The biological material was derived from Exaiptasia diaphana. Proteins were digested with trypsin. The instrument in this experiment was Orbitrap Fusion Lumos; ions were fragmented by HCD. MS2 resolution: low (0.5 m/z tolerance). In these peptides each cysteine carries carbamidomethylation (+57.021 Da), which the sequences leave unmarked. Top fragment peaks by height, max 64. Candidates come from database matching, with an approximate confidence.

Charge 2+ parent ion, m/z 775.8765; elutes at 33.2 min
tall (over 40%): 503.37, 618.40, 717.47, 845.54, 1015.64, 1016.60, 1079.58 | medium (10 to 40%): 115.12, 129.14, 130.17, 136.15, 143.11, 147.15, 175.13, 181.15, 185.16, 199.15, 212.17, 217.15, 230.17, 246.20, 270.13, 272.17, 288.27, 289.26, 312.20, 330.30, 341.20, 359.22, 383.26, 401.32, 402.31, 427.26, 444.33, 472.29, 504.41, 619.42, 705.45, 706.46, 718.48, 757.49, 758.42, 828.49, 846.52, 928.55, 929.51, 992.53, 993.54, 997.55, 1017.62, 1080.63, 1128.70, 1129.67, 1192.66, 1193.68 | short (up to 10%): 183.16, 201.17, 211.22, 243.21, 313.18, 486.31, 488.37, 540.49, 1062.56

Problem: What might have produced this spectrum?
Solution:
  AASELSM(+15.99)QVDTLNR (prob. 0.99)

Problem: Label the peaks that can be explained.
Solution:
  175.13 y1
  289.26 y2
  402.31 y3
  503.37 y4
  618.40 y5
  717.47 y6
  845.54 y7
  992.53 y8
  1079.58 y9
  540.49 y9²⁺
  1192.66 y10
  143.11 b2
  230.17 b3
  359.22 b4
  472.29 b5
  706.46 b7
  272.17 y2-NH3
  486.31 y4-NH3
  828.49 y7-NH3
  1062.56 y9-NH3
  212.17 b3-H2O
  341.20 b4-H2O
  115.12 a2
  444.33 a5
  504.41 y4 13C
  619.42 y5 13C
  718.48 y6 13C
  846.52 y7 13C
  993.54 y8 13C
  1080.63 y9 13C
  1193.68 y10 13C

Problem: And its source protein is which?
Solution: Uncharacterized protein (A0A913WWE5), residues 1842 to 1855.

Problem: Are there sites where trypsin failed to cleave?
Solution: Missed cleavages: none.